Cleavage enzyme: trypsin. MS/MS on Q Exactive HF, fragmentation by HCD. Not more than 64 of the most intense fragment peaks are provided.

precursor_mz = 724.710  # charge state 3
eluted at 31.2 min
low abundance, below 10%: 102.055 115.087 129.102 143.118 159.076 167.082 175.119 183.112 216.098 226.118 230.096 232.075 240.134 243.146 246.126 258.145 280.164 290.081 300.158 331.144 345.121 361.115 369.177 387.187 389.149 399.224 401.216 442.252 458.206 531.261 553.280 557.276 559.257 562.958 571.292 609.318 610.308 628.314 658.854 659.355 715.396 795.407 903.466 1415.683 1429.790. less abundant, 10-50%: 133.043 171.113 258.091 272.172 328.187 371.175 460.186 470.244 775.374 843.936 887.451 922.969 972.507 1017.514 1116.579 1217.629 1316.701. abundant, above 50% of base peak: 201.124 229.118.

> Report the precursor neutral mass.
2171.108 Da, calculated as (m/z − 1.00728) × 3.

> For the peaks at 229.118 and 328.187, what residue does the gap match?
Difference 99.069, in line with valine (V) (residue mass 99.068).

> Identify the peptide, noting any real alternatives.
1) VEVASPC(+57.02)LVTVNKPNYEPR: 0.99

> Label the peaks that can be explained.
175.119	y1
272.172	y2
401.216	y3
775.374	y6
903.466	y7
1017.514	y8
1116.579	y9
1217.629	y10
609.318	y10++
1316.701	y11
658.854	y11++
1429.790	y12
715.396	y12++
795.407	y13++
843.936	y14++
887.451	y15++
922.969	y16++
972.507	y17++
229.118	b2
328.187	b3
399.224	b4
201.124	a2
143.118	internal VA-CO
159.076	internal AS
171.113	internal VA
230.096	internal PC(+57.02)-CO
240.134	internal VAS-H2O
243.146	internal NK
258.091	internal PC(+57.02)
258.145	internal VAS
345.121	internal SPC(+57.02)
371.175	internal PC(+57.02)L
387.187	internal EVAS
458.206	internal SPC(+57.02)L
470.244	internal PC(+57.02)LV
571.292	internal PC(+57.02)LVT
102.055	immonium E
133.043	immonium C(cam)
659.355	y11++ isotope

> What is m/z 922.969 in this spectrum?
For m/z 922.969, the assignment is y16++: the last 16 residues (ASPCLVTVNKPNYEPR), charge 2+.

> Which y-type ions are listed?
y1, y2, y3, y6, y7, y8, y9, y10, y11, y12, y13, y14, y15, y16 and y17.

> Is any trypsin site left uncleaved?
No missed cleavages.